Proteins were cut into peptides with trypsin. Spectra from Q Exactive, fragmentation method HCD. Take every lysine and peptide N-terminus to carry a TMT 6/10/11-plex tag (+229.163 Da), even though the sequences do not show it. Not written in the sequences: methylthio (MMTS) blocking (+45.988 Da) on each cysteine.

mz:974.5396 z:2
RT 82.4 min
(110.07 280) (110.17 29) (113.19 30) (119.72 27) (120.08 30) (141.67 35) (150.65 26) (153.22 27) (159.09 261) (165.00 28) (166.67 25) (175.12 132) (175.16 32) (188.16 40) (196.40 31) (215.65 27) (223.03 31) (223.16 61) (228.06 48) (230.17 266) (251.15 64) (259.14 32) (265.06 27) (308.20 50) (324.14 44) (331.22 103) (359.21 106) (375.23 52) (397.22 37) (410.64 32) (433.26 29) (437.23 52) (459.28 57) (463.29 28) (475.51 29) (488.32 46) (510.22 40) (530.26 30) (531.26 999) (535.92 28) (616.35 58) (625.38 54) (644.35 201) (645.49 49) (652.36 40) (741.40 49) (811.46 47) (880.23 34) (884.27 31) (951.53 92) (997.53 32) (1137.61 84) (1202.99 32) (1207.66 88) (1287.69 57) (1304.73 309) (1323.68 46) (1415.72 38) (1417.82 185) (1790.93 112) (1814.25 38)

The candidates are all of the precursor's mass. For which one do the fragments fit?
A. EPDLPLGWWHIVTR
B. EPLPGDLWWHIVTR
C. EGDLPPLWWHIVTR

C, EGDLPPLWWHIVTR.

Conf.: confident
Peaks accounted for: 175.12 is y1; 375.23 is y3; 488.32 is y4; 625.38 is y5; 811.46 is y6; 997.53 is y7; 1207.66 is y9; 1304.73 is y10; 1417.82 is y11; 359.21 is b1; 531.26 is b3; 644.35 is b4; 741.40 is b5; 951.53 is b7; 1137.61 is b8; 1323.68 is b9; 259.14 is y2-17; 1287.69 is y10-17; 331.22 is a1; 616.35 is a4; 223.16 is internal-HI-28; 251.15 is internal-HI; 308.20 is internal-LPP; 324.14 is internal-WH; 397.22 is internal-PLW; 437.23 is internal-WHI; 510.22 is internal-WWH; 110.07 is immonium H; 159.09 is immonium W; 230.17 is tag ion